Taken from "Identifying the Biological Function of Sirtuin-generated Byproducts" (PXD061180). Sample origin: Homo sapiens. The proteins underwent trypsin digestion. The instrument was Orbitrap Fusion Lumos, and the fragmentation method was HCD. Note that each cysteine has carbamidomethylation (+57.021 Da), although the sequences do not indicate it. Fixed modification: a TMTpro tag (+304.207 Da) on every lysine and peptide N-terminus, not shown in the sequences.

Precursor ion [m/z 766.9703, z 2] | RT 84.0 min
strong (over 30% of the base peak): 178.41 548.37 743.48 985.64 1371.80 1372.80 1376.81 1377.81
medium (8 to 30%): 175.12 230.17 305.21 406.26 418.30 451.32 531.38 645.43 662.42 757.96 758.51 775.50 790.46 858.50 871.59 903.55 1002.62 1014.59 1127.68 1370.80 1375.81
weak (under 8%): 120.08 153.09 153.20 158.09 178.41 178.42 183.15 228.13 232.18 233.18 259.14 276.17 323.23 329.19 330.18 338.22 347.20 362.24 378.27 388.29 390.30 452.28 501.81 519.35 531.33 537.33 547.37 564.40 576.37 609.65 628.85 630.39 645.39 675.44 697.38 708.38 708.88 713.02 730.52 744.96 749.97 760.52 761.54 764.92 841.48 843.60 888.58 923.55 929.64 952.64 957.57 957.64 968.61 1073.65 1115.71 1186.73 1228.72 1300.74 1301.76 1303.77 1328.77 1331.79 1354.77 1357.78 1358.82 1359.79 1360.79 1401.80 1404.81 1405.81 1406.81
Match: TLGVDLVALATR, 0.99
Modified residues: only the fixed ones
Elemental formula: C62[13C]7H122N16[15N]2O20
Calculated monoisotopic mass: 1531.9258 Da
Explained intensity: 29%
Bonds covered: 11 of 11
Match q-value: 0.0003
Fragment matches: a3 = 548.37 | y7 = 743.48 | b5 = 790.46 | y11 = 1127.68 | b7 = 1002.62 | tag ion = 305.21 | y10 = 1014.59 | b6 = 903.55 | b1 = 406.26 | y1 = 175.12 | y8 = 858.50 | prec-H2O^2+ = 757.96 | b8 = 1073.65 | b3 = 576.37 | y5 = 531.33 | b2 = 519.35 | b4 = 675.44 | y2-NH3 = 259.14 | b9 = 1186.73 | y6 = 630.39 | y3-NH3 = 330.18 | y3 = 347.20 | b11 = 1358.82 | y1-NH3 = 158.09 | a1 = 378.27 | y2 = 276.17 | y8-NH3 = 841.48 | y9 = 957.57